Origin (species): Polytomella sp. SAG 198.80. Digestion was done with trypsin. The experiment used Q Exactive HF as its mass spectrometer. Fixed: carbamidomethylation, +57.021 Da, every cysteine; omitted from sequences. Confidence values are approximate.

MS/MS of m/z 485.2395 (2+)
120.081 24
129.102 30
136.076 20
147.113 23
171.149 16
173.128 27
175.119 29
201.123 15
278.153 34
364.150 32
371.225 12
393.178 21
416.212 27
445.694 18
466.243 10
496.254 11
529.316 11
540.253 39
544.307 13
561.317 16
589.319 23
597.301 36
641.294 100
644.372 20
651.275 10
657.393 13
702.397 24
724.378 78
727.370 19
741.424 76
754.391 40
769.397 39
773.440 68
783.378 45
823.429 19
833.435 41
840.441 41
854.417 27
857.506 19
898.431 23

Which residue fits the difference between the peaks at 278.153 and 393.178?
The step is 115.025; aspartate (D) has residue mass 115.027 and matches it.

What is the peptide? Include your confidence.
AGSLTFDMK, 0.99

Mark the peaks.
y5 at 641.294; y4 at 540.253; y2 at 278.153; int. TFD at 364.150; y1-H2O at 129.102; imm F at 120.081; y1 at 147.113; y8 at 898.431; y3 at 393.178

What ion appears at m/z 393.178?
The peak at m/z 393.178 is y3: the last 3 residues (DMK), charge 1+.